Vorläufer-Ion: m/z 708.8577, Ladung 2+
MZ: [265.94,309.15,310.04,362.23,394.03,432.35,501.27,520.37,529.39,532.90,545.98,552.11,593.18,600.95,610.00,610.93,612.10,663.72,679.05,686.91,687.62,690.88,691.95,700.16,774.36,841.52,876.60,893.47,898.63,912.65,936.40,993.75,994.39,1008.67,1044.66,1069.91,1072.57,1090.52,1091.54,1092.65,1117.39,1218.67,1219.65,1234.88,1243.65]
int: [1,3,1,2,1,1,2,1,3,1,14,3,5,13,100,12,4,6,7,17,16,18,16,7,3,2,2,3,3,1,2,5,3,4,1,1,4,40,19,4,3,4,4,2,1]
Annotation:
  432.35 y3
  936.40 y9
  1090.52 y11
  545.98 y11^2
  1218.67 y12
  610.00 y12^2
  841.52 b9
  774.36 y7-H2O
  1072.57 y11-H2O
  600.95 y12-H2O^2
  309.15 b3-H2O
  1091.54 y11 iso1
  1219.65 y12 iso1
Sequence: TPKPGSGSESGKER (probable)
Calculated monoisotopic mass: 1415.7005 Da; Intensity explained: 57%; Bonds covered: 5 of 13; From protein: Transcription factor HIVEP3 (HIVEP3, Q5T1R4); Position in protein: 777-790; Neutral mass: 1415.701 Da; Order taken from the database: T1-P2, P4-G5, S6-E9, S10-G11, K12-R14

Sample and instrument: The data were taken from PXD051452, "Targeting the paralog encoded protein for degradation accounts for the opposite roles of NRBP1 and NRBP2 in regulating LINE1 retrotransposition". organism=Homo sapiens. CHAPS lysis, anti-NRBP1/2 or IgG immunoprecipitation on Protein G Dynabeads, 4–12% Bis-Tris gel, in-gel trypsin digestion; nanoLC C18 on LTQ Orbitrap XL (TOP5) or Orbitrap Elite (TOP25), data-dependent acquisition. Enzymatic digestion was performed using trypsin. Fragment m/z values are accurate only to about 0.5.